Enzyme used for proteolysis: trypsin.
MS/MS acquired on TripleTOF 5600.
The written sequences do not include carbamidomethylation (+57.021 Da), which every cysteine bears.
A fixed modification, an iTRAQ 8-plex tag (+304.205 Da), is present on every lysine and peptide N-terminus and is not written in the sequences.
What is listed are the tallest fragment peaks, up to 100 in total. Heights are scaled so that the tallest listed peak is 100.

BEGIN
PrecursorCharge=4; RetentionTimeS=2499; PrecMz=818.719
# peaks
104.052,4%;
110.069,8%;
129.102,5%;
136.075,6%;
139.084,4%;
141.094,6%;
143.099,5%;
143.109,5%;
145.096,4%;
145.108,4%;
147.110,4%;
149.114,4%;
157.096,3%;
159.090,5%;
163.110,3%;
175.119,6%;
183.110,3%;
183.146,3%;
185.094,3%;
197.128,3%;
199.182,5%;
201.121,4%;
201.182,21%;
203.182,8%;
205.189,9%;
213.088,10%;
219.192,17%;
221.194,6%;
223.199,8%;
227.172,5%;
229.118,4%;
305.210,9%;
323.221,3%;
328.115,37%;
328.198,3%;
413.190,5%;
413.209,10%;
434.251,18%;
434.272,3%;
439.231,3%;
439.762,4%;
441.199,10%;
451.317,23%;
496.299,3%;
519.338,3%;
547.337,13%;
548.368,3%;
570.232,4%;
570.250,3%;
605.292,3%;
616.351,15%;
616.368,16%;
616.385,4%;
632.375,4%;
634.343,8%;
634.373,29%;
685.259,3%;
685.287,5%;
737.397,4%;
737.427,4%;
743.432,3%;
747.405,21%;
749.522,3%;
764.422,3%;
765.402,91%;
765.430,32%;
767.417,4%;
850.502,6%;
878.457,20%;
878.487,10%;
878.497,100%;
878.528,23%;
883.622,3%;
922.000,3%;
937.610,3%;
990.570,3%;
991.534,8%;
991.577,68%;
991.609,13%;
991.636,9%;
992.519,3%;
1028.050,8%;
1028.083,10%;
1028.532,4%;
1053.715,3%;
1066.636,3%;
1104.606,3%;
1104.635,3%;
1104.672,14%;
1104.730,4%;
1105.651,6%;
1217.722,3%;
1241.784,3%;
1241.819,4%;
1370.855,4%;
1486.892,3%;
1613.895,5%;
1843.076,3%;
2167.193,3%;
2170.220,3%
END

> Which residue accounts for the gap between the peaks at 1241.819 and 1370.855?
Delta = 129.036; match: glutamate (E) (residue mass 129.043).

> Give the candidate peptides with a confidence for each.
ELSMIILLPDDIEDESTGLKK
Confidence in the match: 0.99

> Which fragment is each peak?
104.052 is imm. M; 185.094 is int. PD-CO; 201.121 is int. LS; 213.088 is int. PD; 229.118 is int. DI; 305.210 is cleaved tag; 328.115 is int. PDD; 434.251 is b1; 441.199 is int. LPDD; 451.317 is y1; 519.338 is a2; 547.337 is b2; 616.368 is b3-H2O; 634.373 is b3; 743.432 is y8++; 747.405 is b4-H2O; 765.402 is b4; 850.502 is a5; 878.497 is b5; 883.622 is y2; 922.000 is y11++; 991.577 is b6; 1028.050 is y13++; 1053.715 is y4; 1104.672 is b7; 1241.819 is y6; 1370.855 is y7